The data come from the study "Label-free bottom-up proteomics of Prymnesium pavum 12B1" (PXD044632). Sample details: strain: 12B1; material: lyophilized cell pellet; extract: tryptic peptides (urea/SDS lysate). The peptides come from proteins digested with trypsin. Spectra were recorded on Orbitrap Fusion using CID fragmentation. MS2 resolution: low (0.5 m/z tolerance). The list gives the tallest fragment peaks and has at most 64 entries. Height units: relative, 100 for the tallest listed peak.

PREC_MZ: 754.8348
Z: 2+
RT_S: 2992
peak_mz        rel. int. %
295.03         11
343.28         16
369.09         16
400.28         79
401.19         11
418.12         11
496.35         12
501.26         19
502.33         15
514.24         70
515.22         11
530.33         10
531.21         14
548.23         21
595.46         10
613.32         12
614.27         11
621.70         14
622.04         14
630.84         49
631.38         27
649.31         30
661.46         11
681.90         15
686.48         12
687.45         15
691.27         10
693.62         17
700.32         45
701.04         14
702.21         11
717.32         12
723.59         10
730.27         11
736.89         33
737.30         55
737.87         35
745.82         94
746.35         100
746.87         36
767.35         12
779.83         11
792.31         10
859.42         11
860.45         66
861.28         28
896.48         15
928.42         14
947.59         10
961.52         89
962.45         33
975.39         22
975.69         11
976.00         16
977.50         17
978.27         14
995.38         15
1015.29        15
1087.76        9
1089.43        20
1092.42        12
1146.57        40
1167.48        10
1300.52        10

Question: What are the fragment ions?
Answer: 343.28 = y3; 400.28 = y4; 514.24 = y5; 700.32 = y6; 860.45 = y7; 961.52 = y8; 1089.43 = y9; 1146.57 = y10; 630.84 = y11++; 548.23 = b5; 649.31 = b6; 995.38 = b8; 496.35 = y5-H2O; 530.33 = b5-H2O; 531.21 = b5-NH3; 792.31 = b7-NH3; 977.50 = b8-H2O; 1092.42 = b9-NH3; 745.82 = parent-H2O++; 401.19 = y4 M+1; 515.22 = y5 M+1; 861.28 = y7 M+1; 962.45 = y8 M+1

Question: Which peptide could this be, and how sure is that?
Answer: FTNGQTC[Carbamidomethyl]WNGPAR, confident

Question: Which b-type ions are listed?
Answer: b5, b6 and b8.

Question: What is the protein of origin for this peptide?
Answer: Glucosidase 2 subunit beta (AB1Y20_003050, A0AB34JAX5), residues 601 to 613.

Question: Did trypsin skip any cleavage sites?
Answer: Missed cleavages: none.